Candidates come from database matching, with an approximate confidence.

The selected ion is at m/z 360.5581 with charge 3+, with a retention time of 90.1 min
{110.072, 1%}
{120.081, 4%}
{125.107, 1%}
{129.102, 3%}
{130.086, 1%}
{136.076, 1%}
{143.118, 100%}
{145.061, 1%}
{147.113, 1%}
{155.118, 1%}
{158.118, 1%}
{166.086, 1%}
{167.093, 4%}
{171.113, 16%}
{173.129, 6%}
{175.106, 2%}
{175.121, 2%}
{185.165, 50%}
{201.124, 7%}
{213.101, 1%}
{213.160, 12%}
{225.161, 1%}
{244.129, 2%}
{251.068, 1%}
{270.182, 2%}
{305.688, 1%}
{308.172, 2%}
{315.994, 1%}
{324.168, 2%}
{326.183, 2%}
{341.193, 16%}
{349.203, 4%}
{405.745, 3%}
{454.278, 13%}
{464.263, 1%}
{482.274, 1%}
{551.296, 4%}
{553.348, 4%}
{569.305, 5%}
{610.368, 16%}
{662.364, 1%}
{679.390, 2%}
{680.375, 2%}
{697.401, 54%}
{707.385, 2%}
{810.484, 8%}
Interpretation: GLVLSGVLH(cam)K (confidence 0.90)
Modifications: carbamidomethylation on H9; Precursor error: +2.4 ppm; Matched intensity: 90%; Backbone bonds with an ion: 8 of 9; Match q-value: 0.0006; Measured neutral mass: 1078.652 Da
Interpreted peaks: 110.072 (immonium H), 129.102 (y_1-H2O), 130.086 (y_1-NH3), 143.118 (a_2), 145.061 (internal-SG), 147.113 (y_1), 171.113 (b_2), 173.129 (internal-LS-CO), 185.165 (internal-LV-CO), 201.124 (internal-LS), 213.160 (internal-LV), 244.129 (internal-SGV), 270.182 (b_3), 305.688 (y_5++), 308.172 (internal-LH(cam)), 324.168 (y_2-NH3), 341.193 (y_2), 349.203 (y_6++), 405.745 (y_7++), 454.278 (y_3), 464.263 (internal-GVLH(cam)), 553.348 (y_4), 610.368 (y_5), 679.390 (y_6-H2O), 680.375 (y_6-NH3), 697.401 (y_6), 810.484 (y_7)

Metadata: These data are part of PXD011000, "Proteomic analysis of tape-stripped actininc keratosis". Organism: Homo sapiens. Conditions of this sample: material: skin stratum corneum (tape strip); clinical group: actinic keratosis lesion. Protease for the digest: trypsin. Fragmentation: HCD; instrument: Q Exactive.